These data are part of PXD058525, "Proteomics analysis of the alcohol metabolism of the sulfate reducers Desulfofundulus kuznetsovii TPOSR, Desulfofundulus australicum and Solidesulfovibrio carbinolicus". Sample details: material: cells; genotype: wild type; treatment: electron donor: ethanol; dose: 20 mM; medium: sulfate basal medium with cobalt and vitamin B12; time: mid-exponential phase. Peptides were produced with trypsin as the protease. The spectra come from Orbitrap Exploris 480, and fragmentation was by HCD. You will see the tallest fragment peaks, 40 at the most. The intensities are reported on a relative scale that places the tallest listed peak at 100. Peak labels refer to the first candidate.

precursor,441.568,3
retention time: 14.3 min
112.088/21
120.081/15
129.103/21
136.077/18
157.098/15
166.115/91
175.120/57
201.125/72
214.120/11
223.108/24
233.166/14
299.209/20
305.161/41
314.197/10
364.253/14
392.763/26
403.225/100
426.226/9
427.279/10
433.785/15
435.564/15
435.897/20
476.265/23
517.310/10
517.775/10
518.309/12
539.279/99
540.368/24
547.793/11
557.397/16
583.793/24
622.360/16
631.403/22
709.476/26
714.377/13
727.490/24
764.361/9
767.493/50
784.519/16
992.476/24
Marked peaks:
y1 +R	175.12
y2++ +R	166.12
y4++ +YD	305.16
y6++ +LE	426.23
y8++ +SR	547.79
y9+++ +L	403.23
b6	714.38
b8 +YD	992.48
y2-NH3	314.20
y8-NH3++	539.28
a2	201.13
prec-H2O+++	435.56
prec-NH3+++	435.90
imm. R-NH3	112.09
imm. Y	136.08
Ranked matches:
1) DLSRLEYDRR (prob. 0.99)
Theoretical neutral mass: 1321.6739 Da
Source protein: Secretion protein HlyD (C3Y92_11045, A0A4P6I1R0)
Position in protein: 117-126
Neutral mass: 1321.682 Da
Order not shown by the fragments: S3-R4, L5-E6, Y7-D8